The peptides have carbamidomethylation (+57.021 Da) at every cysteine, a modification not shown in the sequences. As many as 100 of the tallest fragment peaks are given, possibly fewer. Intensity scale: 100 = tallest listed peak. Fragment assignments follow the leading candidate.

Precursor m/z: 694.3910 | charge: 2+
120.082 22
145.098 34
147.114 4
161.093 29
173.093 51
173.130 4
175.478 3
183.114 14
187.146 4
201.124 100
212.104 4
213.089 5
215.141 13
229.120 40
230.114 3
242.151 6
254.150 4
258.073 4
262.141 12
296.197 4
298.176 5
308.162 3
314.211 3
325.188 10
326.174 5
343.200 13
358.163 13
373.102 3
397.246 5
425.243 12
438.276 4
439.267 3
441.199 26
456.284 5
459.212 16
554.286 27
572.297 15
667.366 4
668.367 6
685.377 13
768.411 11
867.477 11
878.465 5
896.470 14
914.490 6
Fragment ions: 145.098 -> int. TA-CO; 161.093 -> y2; 173.093 -> int. TA; 187.146 -> int. TL-CO; 201.124 -> a2; 212.104 -> int. QT-H2O; 215.141 -> int. TL; 229.120 -> b2; 230.114 -> int. QT; 242.151 -> int. LQ; 262.141 -> y3; 296.197 -> int. TIV-H2O; 314.211 -> int. TIV; 343.200 -> y4-H2O; 358.163 -> b3; 441.199 -> b4-H2O; 456.284 -> y5-H2O; 459.212 -> b4; 554.286 -> b5-H2O; 572.297 -> b5; 667.366 -> b6-H2O; 685.377 -> b6; 896.470 -> b8-H2O; 914.490 -> b8
Assignment: DLETLLQTIVTAA, 0.99
Formula: C61H106N14O22; Calculated monoisotopic mass: 1386.7606 Da; Explained intensity: 76%; Cleavages seen: 8 of 12; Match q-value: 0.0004; Precursor neutral mass: 1386.767 Da; Order not shown by the fragments: D1-L2, Q7-T8, I9-V10

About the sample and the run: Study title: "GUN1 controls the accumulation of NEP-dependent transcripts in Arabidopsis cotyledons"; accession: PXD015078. Sample: Arabidopsis thaliana. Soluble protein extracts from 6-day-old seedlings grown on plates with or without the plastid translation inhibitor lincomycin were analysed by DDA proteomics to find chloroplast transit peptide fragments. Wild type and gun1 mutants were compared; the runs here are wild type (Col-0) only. Recorded for this sample: strain: Col-0; genotype: wild type; material: seedlings (cotyledons); treatment: none (no lincomycin); time: 6 days after sowing; extract: soluble protein fraction. The peptides result from digestion with trypsin. Tandem mass spectra were obtained on Q Exactive.